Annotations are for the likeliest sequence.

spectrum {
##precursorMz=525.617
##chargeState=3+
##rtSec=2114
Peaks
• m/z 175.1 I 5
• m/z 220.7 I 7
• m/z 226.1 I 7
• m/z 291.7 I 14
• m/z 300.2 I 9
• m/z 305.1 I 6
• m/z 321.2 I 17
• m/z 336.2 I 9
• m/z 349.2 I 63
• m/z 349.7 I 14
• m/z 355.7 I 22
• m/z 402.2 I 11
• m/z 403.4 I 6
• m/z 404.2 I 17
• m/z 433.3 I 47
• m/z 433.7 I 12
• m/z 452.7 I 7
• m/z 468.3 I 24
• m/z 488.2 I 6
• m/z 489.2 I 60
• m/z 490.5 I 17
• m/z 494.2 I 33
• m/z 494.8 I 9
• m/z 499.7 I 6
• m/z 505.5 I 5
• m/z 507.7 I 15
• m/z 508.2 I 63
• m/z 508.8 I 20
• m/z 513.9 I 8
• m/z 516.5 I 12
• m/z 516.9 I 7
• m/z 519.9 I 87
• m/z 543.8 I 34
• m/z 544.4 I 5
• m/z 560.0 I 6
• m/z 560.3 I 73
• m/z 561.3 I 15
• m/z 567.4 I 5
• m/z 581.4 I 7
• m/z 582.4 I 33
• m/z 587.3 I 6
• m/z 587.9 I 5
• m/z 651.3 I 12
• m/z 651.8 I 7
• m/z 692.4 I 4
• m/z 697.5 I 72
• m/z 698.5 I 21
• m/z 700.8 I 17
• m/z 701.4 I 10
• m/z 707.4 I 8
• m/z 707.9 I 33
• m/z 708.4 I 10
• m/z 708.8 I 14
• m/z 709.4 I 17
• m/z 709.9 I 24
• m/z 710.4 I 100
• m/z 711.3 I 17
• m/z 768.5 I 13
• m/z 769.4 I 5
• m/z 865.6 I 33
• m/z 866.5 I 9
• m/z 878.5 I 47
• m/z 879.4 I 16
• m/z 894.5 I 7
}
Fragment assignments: 175.1 is y1 | 402.2 is y4 | 489.2 is y5 | 560.3 is y6 | 697.5 is y7 | 349.2 is y7^2 | 768.5 is y8 | 865.6 is y9 | 433.3 is y9^2 | 468.3 is b1 | 582.4 is b2 | 710.4 is b3 | 878.5 is b5 | 508.2 is b6^2 | 543.8 is b7^2 | 587.3 is b8^2 | 651.3 is b10^2 | 700.8 is b11^2 | 519.9 is precursor-18^3 | 561.3 is y6 iso1 | 698.5 is y7 iso1 | 711.3 is b3 iso1 | 769.4 is y8 iso1 | 866.5 is y9 iso1 | 879.4 is b5 iso1
Best hit: [+304.2071]-YNQPAHASGAVR
Probability correct: 99%
Other contenders: none
Modified residues: a TMTpro tag on the N-terminus; Matched intensity: 66%; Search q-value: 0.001; Protein's organism: Streptomyces formicae; Precursor neutral mass: 1573.829 Da; Peptide ends: one end was not made by the enzyme; Residues the ladder does not order: G9-A10

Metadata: Sample: Streptomyces formicae. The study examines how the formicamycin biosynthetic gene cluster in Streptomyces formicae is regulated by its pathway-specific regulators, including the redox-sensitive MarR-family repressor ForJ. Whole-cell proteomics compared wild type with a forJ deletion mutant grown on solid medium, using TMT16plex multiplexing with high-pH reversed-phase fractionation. Recorded for this sample: material: whole-cell biomass; medium: SFM agar; time: 5 days growth. Digestion of the proteins employed trypsin. Peptides were fragmented with CID and the spectra were recorded on Orbitrap Eclipse. Fragment m/z values are accurate only to about 0.5.